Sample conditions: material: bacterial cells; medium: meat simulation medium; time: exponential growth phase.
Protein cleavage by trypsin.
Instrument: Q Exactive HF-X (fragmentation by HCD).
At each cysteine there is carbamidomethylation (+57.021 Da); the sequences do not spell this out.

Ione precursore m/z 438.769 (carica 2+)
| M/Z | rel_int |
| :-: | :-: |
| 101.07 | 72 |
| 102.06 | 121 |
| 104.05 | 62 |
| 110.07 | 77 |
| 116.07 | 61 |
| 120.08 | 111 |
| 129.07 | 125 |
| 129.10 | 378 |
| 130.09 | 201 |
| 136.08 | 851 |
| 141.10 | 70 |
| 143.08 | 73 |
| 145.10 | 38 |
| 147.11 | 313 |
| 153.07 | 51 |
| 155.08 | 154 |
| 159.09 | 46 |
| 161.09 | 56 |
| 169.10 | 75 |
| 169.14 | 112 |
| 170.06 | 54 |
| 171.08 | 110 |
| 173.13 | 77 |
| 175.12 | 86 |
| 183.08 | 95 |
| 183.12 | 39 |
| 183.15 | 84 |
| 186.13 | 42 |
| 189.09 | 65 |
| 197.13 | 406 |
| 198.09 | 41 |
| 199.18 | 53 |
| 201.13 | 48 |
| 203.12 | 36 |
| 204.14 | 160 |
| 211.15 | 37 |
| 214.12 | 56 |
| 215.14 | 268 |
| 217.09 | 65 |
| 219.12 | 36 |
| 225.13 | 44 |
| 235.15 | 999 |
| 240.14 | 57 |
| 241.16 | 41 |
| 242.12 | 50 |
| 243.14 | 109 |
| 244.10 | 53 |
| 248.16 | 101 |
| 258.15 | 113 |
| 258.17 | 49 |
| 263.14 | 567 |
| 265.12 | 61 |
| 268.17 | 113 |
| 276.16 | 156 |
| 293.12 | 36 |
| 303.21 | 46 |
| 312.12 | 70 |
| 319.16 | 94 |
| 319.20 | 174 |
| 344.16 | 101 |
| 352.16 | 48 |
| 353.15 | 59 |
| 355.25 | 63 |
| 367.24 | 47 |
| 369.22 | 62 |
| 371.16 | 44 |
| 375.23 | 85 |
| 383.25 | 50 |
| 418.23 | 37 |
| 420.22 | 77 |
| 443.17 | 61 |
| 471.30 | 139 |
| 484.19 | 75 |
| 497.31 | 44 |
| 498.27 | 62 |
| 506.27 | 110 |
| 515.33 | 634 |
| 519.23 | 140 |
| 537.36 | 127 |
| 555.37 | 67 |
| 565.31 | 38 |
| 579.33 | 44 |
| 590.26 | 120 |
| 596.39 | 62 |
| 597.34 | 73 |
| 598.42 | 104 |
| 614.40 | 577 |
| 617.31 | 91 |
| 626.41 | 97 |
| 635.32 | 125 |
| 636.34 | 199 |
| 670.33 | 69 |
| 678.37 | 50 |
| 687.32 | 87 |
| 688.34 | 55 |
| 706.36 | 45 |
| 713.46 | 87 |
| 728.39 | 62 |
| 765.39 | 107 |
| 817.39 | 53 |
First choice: YVVPVATK (99%)
Modifications: none | Theoretical neutral mass: 875.5117 Da | Matched intensity: 44% | Bond coverage: 6 of 7 | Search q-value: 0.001 | Residues the ladder does not order: P4-V5
Annotated peaks: 129.10 y1-H2O, 130.09 y1-NH3, 136.08 imm(Y), 147.11 y1, 201.13 y4-NH3(2+), 235.15 a2, 248.16 y2, 258.17 y5(2+), 263.14 b2, 268.17 PVA internal, 319.20 y3, 367.24 VPVA internal, 369.22 PVAT internal, 497.31 y5-H2O, 515.33 y5, 596.39 y6-H2O, 614.40 y6, 713.46 y7